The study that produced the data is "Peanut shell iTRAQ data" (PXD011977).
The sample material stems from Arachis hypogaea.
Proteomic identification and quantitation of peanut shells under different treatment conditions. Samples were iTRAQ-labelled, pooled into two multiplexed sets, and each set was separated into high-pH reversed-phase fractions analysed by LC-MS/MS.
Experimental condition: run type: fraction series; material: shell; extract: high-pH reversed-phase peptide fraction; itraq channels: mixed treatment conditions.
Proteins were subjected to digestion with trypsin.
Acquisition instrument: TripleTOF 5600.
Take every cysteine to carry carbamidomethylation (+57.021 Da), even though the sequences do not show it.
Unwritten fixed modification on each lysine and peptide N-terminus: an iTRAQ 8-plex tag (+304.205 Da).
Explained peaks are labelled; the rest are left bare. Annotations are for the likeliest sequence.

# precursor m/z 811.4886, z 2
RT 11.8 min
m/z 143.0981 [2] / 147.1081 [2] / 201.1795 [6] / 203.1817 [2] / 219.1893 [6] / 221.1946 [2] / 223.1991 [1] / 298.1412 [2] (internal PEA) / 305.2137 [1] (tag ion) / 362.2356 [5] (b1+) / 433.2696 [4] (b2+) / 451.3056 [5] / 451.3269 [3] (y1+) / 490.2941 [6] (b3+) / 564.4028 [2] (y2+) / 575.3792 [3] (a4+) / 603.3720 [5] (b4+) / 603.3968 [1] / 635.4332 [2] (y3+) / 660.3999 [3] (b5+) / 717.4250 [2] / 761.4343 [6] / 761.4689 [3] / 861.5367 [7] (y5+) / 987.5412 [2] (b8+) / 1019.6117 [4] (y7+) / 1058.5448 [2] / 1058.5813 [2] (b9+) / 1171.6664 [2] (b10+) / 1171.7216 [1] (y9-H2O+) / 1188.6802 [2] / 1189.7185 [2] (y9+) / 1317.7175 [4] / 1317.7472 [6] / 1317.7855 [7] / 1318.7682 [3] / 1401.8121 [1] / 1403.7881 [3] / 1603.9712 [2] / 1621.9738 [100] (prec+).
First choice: GAGIGTPEAIK
Confidence: 0.99
Mods: only the fixed ones
Formula: C58[13C]14H124N18[15N]2O21
Error: -2.1 ppm
Cleavages seen: 9 of 10
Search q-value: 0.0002
Observed mass: 1620.963 Da